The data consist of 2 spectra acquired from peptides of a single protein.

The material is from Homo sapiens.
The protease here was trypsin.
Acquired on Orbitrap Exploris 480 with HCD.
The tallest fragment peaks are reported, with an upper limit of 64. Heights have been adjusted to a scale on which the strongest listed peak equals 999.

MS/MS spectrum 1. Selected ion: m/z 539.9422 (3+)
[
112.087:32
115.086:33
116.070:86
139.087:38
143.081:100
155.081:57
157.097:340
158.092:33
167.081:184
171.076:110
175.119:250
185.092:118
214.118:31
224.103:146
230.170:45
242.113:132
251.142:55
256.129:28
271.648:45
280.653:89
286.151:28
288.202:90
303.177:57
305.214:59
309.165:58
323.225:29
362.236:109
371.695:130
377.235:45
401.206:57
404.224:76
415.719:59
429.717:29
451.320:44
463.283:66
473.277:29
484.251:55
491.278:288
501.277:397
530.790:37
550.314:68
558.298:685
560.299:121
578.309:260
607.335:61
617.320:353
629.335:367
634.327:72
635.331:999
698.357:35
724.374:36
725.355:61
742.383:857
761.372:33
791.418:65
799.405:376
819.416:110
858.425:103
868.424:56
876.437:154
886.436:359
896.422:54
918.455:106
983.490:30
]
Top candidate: (tmtpro)-GESGPSGP(ox)AGPTGAR (very likely)
Peak annotations:
y1: 175.119
y3: 303.177
y4: 404.224
y5: 501.277
y5++: 251.142
y6: 558.298
y7: 629.335
y8: 742.383
y8++: 371.695
y9: 799.405
y10: 886.436
y11: 983.490
b1: 362.236
b2: 491.278
b3: 578.309
b4: 635.331
b6: 819.416
b7: 876.437
y1-NH3: 158.092
y3-NH3: 286.151
y5-NH3: 484.251
y8-H2O: 724.374
y8-NH3: 725.355
y10-H2O: 868.424
b3-H2O: 560.299
b4-H2O: 617.320
b7-H2O: 858.425
a2: 463.283
a3: 550.314
a4: 607.335
a6: 791.418
internal GP(ox)-CO: 143.081
internal GP: 155.081
internal PS-CO: 157.097
internal PS-H2O: 167.081
internal GP(ox): 171.076
internal PS: 185.092
internal SGP-H2O: 224.103
internal SGP: 242.113
internal GPT: 256.129
Imm-R-NH3: 112.087
whole tag: 305.214

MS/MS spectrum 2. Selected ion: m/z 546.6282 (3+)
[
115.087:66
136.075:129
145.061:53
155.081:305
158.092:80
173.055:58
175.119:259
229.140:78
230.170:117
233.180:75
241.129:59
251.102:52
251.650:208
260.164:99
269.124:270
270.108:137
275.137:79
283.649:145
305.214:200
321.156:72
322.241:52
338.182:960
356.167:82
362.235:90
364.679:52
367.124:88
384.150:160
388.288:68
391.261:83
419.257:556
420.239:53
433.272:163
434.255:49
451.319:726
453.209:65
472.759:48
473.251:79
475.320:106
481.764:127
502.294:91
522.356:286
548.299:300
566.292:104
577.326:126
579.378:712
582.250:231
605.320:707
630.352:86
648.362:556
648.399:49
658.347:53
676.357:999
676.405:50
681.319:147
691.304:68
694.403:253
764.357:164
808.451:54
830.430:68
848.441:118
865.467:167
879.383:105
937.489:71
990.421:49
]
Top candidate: (tmtpro)-GAN(deam)GAPGNDGAK(tmtpro) (near certain)
Peak annotations:
y1: 451.319
y2: 522.356
y3: 579.378
y4: 694.403
y5: 808.451
y6: 865.467
y7++: 481.764
b1: 362.235
b2: 433.272
b3: 548.299
b4: 605.320
b5: 676.357
b7: 830.430
y6-NH3: 848.441
y7-H2O++: 472.759
y7-NH3++: 473.251
b5-H2O: 658.347
a4: 577.326
a5: 648.362
internal N(deam)G-CO: 145.061
internal PG: 155.081
internal N(deam)G: 173.055
internal PGN: 269.124
internal PGND: 384.150
whole tag: 305.214

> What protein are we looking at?
Collagen alpha-1(I) chain (COL1A1, P02452).

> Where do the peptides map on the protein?
GANGAPGNDGAK (698-709), GESGPSGPAGPTGAR (782-796).

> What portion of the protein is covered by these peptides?
Residues covered: 27; residues in the protein: 1464; coverage: 2%.